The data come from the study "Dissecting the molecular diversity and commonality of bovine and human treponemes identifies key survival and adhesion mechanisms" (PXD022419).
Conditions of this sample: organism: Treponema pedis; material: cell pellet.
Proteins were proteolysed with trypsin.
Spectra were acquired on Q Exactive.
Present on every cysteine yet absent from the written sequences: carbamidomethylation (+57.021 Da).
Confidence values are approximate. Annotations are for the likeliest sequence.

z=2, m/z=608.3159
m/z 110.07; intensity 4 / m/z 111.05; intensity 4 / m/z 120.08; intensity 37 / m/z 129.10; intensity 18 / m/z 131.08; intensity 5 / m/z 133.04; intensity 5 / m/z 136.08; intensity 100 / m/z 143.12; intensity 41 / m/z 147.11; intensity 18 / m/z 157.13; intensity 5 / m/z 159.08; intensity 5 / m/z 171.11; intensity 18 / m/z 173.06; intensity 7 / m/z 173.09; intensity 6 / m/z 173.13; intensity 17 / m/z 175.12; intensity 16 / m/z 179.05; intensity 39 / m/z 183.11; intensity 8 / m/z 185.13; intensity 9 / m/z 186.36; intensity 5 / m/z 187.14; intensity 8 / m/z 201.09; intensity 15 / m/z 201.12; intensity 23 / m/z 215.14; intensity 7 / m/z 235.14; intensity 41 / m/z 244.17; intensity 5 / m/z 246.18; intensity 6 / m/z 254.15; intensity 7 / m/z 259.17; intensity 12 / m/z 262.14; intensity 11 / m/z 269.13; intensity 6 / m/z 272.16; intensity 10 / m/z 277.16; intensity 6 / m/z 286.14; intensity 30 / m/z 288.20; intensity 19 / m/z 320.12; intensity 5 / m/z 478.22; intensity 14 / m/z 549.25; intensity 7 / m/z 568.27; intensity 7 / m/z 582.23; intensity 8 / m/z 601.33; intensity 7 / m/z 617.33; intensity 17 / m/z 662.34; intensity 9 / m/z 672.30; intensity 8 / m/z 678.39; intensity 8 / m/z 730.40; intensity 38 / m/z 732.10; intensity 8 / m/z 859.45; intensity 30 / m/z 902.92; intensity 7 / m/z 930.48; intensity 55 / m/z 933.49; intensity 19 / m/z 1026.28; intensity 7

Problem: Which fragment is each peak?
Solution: 173.06 is b2; 175.12 is y1; 286.14 is b3; 288.20 is y2; 617.33 is y5; 730.40 is y6; 859.45 is y7; 930.48 is y8

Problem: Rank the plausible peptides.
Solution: DGLAELAEEIR (near certain, 99%)

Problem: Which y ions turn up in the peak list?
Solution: y1, y2, y5, y6, y7 and y8.

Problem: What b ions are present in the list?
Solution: b2 and b3.

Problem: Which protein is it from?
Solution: Glycine--tRNA ligase (glyQS, A0A0B7GZ58, Treponema phagedenis), residues 365 to 375 (not unique: other genes encoding it, 1).

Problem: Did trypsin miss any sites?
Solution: It has none.